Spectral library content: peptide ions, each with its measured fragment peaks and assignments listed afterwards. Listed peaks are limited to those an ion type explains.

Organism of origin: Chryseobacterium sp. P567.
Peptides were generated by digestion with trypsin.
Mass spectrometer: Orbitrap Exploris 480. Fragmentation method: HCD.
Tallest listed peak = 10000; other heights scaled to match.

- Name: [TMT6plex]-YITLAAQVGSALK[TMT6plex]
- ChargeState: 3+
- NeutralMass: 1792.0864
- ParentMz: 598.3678
# M/Z	rel. int.	Annotation
136.0754	7569	imm(Y)
230.1697	8932	intact tag
376.2753	10000	y1
396.2464	4164	y10+++
489.3593	9268	y2
506.3167	1981	b2
560.3959	2714	y3
589.3574	1211	b3-H2O
607.3641	3860	b3
647.4285	2823	y4
686.4420	1192	y5-H2O
704.4495	8312	y5
720.4484	8301	b4
791.4853	9931	b5
803.5184	2611	y6
862.5217	3713	b6
990.5802	3224	b7
Conf.: almost certain